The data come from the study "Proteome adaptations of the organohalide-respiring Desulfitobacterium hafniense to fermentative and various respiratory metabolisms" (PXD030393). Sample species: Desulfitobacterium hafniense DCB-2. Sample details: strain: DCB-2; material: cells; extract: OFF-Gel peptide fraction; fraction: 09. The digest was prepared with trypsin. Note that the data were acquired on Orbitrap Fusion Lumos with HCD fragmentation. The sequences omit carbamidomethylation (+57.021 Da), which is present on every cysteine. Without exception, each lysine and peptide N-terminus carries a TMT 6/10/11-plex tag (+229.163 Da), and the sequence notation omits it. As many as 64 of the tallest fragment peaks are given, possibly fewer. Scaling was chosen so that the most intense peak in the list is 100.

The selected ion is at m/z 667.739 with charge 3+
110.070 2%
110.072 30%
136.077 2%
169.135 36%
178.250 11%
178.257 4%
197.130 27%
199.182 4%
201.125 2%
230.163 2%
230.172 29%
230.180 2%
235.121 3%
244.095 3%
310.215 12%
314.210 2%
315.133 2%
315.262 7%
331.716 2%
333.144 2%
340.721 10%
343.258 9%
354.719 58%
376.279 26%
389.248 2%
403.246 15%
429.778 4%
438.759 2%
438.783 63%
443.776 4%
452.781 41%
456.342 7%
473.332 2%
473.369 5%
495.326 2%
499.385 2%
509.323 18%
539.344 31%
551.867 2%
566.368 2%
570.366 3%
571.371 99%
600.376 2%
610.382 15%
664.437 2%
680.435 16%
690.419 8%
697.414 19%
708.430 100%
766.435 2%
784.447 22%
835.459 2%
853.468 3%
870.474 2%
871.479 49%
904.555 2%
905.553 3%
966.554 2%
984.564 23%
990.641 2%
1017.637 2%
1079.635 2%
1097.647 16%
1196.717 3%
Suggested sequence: ILDHPVLISSSAYK
How sure: high
Other candidates: none
Mods: only the fixed ones
Chemical formula: C87[13C]8H155N19[15N]2O25
Intensity explained: 84%
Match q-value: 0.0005
From protein: Transcriptional regulator, CdaR (Dhaf_2331, B8FTC8)
Position in protein: 30-43
Precursor neutral mass: 2000.195 Da
Peaks accounted for: 376.279: y1; 539.344: y2; 610.382: y3; 697.414: y4; 784.447: y5; 871.479: y6; 984.564: y7; 1097.647: y8; 1196.717: y9; 343.258: b1; 456.342: b2; 571.371: b3; 708.430: b4; 354.719: b4++; 403.246: b5++; 904.555: b6; 452.781: b6++; 1017.637: b7; 509.323: b7++; 766.435: y5-H2O; 853.468: y6-H2O; 966.554: y7-H2O; 1079.635: y8-H2O; 690.419: b4-H2O; 443.776: b6-H2O++; 600.376: b9-H2O++; 315.262: a1; 680.435: a4; 169.135: internal-PV-CO; 197.130: internal-PV; 201.125: internal-IS; 235.121: internal-HP; 310.215: internal-PVL; 314.210: internal-LIS; 333.144: internal-SSSA; 110.072: immonium H; 136.077: immonium Y; 230.172: whole tag